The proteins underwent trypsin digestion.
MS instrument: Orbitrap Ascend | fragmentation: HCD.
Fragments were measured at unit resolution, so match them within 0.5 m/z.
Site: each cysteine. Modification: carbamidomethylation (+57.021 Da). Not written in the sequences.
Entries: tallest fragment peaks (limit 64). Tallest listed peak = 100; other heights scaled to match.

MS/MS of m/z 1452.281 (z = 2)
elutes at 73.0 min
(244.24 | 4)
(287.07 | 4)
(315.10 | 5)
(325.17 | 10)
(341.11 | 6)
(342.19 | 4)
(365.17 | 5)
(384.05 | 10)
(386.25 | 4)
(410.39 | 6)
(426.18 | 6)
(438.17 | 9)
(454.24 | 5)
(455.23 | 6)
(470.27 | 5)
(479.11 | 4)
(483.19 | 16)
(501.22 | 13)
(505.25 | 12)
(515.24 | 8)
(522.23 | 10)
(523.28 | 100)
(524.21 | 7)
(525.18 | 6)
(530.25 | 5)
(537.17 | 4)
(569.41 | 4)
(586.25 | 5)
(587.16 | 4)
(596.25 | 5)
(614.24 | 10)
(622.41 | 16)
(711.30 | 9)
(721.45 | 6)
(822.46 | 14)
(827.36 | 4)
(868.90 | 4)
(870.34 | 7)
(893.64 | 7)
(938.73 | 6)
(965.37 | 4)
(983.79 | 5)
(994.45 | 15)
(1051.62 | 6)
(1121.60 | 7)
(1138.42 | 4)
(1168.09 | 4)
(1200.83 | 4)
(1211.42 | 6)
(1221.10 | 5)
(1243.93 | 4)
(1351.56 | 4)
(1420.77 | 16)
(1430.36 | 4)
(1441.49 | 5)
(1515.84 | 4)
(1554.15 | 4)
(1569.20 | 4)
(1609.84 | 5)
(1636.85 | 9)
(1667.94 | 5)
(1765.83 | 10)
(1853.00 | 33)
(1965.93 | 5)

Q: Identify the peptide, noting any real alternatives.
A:
1) VGSAADIPINISETDLSLLTATVVPPSGR(+10) (confident, 99%)

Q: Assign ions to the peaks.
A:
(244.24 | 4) [n/a]
(287.07 | 4) [a(4)+]
(315.10 | 5) [b(4)+]
(325.17 | 10) [n/a]
(341.11 | 6) [n/a]
(342.19 | 4) [n/a]
(365.17 | 5) [n/a]
(384.05 | 10) [n/a]
(386.25 | 4) [b(5)+]
(410.39 | 6) [n/a]
(426.18 | 6) [y(4)+]
(438.17 | 9) [n/a]
(454.24 | 5) [n/a]
(455.23 | 6) [n/a]
(470.27 | 5) [n/a]
(479.11 | 4) [n/a]
(483.19 | 16) [b(6)-H2O+]
(501.22 | 13) [b(6)+]
(505.25 | 12) [y(5)-H2O+]
(515.24 | 8) [n/a]
(522.23 | 10) [n/a]
(523.28 | 100) [y(5)+]
(524.21 | 7) [y(5)+ isotope]
(525.18 | 6) [n/a]
(530.25 | 5) [n/a]
(537.17 | 4) [n/a]
(569.41 | 4) [n/a]
(586.25 | 5) [a(7)+]
(587.16 | 4) [n/a]
(596.25 | 5) [b(7)-H2O+]
(614.24 | 10) [b(7)+]
(622.41 | 16) [y(6)+]
(711.30 | 9) [b(8)+]
(721.45 | 6) [y(7)+]
(822.46 | 14) [y(8)+]
(827.36 | 4) [n/a]
(868.90 | 4) [n/a]
(870.34 | 7) [n/a]
(893.64 | 7) [y(9)+]
(938.73 | 6) [n/a]
(965.37 | 4) [n/a]
(983.79 | 5) [n/a]
(994.45 | 15) [y(10)+]
(1051.62 | 6) [b(11)+]
(1121.60 | 7) [b(12)-NH3+]
(1138.42 | 4) [b(12)+]
(1168.09 | 4) [n/a]
(1200.83 | 4) [n/a]
(1211.42 | 6) [n/a]
(1221.10 | 5) [n/a]
(1243.93 | 4) [n/a]
(1351.56 | 4) [b(14)-NH3+]
(1420.77 | 16) [y(14)+]
(1430.36 | 4) [n/a]
(1441.49 | 5) [n/a]
(1515.84 | 4) [n/a]
(1554.15 | 4) [n/a]
(1569.20 | 4) [n/a]
(1609.84 | 5) [n/a]
(1636.85 | 9) [y(16)+]
(1667.94 | 5) [n/a]
(1765.83 | 10) [y(17)+]
(1853.00 | 33) [y(18)+]
(1965.93 | 5) [y(19)+]

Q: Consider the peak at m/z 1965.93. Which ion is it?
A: The peak at m/z 1965.93 is assigned to y(19)+, which represents the last 19 residues (ISETDLSLLTATVVPPSGR), charge 1+.

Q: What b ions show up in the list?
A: b4, b5, b6, b7, b8, b11 and b12.